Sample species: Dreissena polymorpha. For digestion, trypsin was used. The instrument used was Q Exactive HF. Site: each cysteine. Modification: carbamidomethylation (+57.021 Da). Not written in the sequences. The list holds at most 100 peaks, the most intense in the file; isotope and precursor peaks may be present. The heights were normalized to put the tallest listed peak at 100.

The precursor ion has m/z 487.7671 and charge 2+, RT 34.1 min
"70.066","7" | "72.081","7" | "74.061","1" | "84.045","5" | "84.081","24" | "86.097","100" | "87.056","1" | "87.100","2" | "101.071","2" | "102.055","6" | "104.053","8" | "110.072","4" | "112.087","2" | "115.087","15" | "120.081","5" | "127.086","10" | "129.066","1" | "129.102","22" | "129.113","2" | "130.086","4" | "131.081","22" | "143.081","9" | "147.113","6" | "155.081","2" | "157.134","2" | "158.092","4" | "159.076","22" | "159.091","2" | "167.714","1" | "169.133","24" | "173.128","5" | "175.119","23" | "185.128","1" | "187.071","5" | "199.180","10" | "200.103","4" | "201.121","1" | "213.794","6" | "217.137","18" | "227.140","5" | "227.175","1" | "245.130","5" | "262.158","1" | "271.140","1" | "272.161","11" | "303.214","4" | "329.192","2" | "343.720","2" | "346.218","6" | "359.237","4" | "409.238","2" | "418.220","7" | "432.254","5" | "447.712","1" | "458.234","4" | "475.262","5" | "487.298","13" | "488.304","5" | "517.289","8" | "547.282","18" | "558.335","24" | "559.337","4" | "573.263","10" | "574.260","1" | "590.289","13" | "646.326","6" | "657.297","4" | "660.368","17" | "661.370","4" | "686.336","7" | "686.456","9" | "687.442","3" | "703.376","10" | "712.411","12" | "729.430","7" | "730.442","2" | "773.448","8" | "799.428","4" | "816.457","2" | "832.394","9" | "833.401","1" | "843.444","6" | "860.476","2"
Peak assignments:
* 175.119 = y(1)
* 346.218 = y(2)
* 475.262 = y(3)
* 590.289 = y(4)
* 703.376 = y(5)
* 816.457 = y(6)
* 159.076 = b(2)
* 272.161 = b(3)
* 158.092 = y(1)-NH3
* 329.192 = y(2)-NH3
* 458.234 = y(3)-NH3
* 573.263 = y(4)-NH3
* 799.428 = y(6)-NH3
* 131.081 = a(2)
* 84.045 = immonium E-H2O
* 86.097 = immonium L/I
* 102.055 = immonium E
* 112.087 = immonium R-NH3
* 129.113 = immonium R
* 87.100 = immonium L/I M+1
Interpretation: SALLDEK[Carbamyl]R
P(correct): 0.90
Modifications: carbamylation on K7 | Formula: C40H71N13O15 | Intensity explained: 37% | Bonds covered: 6 of 7 | Organism: Dreissena polymorpha | Neutral mass: 973.520 Da | Order taken from the database: S1-A2